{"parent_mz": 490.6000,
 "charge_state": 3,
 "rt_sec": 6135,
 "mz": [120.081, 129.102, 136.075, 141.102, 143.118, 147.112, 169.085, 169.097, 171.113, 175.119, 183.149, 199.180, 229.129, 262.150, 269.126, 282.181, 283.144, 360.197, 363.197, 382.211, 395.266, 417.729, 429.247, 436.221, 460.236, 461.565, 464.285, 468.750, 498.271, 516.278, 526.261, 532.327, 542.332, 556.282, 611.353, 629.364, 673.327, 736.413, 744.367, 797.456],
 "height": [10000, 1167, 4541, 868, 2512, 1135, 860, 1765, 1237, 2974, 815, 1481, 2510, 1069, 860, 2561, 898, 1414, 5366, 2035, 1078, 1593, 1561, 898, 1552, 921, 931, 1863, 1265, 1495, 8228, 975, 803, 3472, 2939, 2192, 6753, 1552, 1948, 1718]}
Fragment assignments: y1 +R (175.119), y2 +S (262.150), y3 +T (363.197), y4 +Y (526.261), y5 +F (673.327), y6 +A (744.367), b3 +IPA (282.181), b4 +I (395.266), b5 +F (542.332), b6 +S (629.364), b8 +PA (797.456), b6-H2O (611.353), a2 (183.149), internal PA-CO (141.102), internal PA (169.097), internal PAIF (429.247), internal PAIFS (516.278), Imm-F (120.081), Imm-Y (136.075)
Top candidate: IPAIFSPAFYTSR 0.90
Chemical formula: C71H104N16O18
Precursor error: +4.6 ppm
Matched intensity: 65%
Backbone bonds with an ion: 10 of 12
Protein's organism: Homo sapiens
Observed mass: 1468.778 Da

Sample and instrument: Organism: Homo sapiens. Conditions of this sample: run type: fraction series; strain: HEK293; material: cells; dose: 1 mg peptide; fraction: 06. enzyme=trypsin. Spectra were acquired by HCD fragmentation.